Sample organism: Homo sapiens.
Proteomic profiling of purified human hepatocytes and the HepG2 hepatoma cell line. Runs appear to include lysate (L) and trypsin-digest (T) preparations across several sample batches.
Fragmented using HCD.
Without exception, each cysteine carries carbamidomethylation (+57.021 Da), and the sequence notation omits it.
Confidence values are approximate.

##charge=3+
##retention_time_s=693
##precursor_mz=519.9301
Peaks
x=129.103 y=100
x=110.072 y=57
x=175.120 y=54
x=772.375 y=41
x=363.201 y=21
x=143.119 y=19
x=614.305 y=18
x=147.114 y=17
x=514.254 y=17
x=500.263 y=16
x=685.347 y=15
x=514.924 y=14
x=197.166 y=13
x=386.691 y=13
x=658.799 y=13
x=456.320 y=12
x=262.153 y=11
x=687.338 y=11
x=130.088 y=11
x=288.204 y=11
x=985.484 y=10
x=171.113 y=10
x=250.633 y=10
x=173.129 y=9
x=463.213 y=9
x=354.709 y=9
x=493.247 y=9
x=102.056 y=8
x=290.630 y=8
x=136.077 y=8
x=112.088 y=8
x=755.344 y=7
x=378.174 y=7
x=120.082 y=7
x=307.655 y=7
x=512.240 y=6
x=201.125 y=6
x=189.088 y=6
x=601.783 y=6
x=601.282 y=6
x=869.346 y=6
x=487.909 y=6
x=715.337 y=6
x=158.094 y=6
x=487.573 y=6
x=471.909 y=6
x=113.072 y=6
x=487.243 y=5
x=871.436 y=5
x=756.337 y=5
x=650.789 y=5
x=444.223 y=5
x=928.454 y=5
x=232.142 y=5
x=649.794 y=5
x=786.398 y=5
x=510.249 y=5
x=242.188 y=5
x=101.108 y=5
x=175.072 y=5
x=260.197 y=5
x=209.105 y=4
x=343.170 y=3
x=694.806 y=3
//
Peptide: KIDSEGGVSANHTSR
Estimated confidence: 99%
Modified residues: none
Elemental formula: C62H104N22O25
Calculated mass: 1556.7543 Da
Precursor error: +9.1 ppm
From protein: Peroxisomal multifunctional enzyme type 2 (HSD17B4, P51659)
Species: Homo sapiens
Peak assignments: 101.11: a1, 102.06: imm E, 110.07: imm H, 112.09: imm R-NH3, 158.09: y1-NH3, 175.12: y1, 189.09: internal TS, 242.19: b2, 250.63: y4^2, 262.15: y2, 307.66: y5^2, 343.17: y6^2, 363.20: y3, 378.17: y7-NH3^2, 386.69: y7^2, 493.25: y10^2, 500.26: y4, 514.25: precursor-NH3^3, 601.28: y12^2, 601.78: y12^2 M+1, 614.31: y5, 649.79: y13-H2O^2, 658.80: y13^2, 685.35: y6, 687.34: b7, 715.34: y14^2, 755.34: y7-NH3, 772.38: y7, 786.40: b8, 871.44: y8, 928.45: y9, 985.48: y10